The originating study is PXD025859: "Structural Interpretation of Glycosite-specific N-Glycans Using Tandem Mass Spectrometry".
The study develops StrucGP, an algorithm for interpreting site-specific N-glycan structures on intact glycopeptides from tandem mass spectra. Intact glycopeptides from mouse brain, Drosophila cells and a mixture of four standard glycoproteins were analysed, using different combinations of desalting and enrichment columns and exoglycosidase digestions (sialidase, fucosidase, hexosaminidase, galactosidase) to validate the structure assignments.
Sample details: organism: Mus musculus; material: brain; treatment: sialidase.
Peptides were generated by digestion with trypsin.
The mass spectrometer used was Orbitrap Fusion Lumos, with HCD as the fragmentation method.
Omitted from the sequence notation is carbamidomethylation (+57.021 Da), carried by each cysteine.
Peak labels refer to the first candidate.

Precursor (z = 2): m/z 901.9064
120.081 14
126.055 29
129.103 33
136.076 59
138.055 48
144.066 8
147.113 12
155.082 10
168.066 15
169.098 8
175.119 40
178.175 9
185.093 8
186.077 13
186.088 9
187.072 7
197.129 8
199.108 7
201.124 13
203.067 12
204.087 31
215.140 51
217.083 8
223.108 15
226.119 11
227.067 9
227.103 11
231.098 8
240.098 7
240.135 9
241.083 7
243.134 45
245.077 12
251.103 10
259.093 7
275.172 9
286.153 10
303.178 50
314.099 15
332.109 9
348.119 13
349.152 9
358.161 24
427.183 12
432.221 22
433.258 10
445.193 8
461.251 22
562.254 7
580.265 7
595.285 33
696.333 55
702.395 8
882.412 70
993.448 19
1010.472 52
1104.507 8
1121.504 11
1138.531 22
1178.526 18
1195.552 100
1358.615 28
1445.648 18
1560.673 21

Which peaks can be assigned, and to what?
175.119 = y1+, 303.178 = y2+, 432.221 = y3+, 595.285 = y4+, 696.333 = y5+, 882.412 = y6+, 1010.472 = y7+, 1138.531 = y8+, 1195.552 = y9+, 1358.615 = y10+, 1445.648 = y11+, 1560.673 = y12+, 243.134 = b2+, 358.161 = b3+, 445.193 = b4+, 286.153 = y2-NH3+, 993.448 = y7-NH3+, 1121.504 = y8-NH3+, 1178.526 = y9-NH3+, 427.183 = b4-H2O+, 215.140 = a2+, 186.088 = internal GQ, 203.067 = internal DS, 217.083 = internal ED-CO, 223.108 = internal SY-CO, 227.067 = internal ED-H2O, 245.077 = internal ED, 251.103 = internal SY, 314.099 = internal EDS-H2O, 332.109 = internal EDS, 349.152 = internal YGQ, 136.076 = immonium Y

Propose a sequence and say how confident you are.
LEDSYGQQWTYEQR, secure

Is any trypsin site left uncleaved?
Zero.

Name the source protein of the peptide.
Sodium/potassium-transporting ATPase subunit alpha-3 (ATP1A3, P24798, Gallus gallus), residues 885 to 898; the same sequence is also encoded elsewhere (other genes: 6).

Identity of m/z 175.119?
m/z 175.119: y1+, the last residue (R), charge 1+.

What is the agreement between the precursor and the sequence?
The theoretical value, m/z 901.9026, yields a relative error of +4.2 ppm.